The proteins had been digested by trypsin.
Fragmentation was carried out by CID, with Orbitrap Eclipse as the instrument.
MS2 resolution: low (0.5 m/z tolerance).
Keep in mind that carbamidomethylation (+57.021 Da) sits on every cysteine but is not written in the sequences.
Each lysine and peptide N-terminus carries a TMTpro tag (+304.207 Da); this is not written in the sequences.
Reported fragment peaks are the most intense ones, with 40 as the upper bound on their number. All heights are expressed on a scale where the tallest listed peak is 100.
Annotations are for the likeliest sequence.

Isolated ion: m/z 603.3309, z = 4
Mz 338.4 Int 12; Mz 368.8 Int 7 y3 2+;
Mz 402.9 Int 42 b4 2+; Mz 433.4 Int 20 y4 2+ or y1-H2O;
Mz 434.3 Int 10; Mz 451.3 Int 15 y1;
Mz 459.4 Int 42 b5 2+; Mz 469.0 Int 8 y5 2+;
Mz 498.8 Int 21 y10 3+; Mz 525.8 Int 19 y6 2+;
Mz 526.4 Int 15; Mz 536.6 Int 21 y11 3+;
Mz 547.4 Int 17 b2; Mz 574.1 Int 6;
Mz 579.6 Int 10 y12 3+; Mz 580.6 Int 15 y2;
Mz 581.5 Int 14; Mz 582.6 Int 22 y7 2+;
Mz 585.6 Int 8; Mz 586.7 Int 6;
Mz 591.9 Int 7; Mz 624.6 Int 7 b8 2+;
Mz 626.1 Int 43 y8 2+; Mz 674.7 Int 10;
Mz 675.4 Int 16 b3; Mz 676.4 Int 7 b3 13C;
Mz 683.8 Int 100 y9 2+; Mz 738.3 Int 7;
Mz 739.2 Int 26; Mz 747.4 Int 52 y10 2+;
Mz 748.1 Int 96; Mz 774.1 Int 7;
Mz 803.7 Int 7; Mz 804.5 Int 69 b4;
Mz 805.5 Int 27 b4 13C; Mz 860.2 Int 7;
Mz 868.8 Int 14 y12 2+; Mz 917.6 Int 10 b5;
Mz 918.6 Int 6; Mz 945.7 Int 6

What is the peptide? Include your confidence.
* ELQELQDSLNAEREK - 0.99

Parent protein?
Nucleoprotein TPR (TPR, P12270), residues 1234 to 1248.

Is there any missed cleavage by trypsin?
Missed cleavage count: 1; located after R13.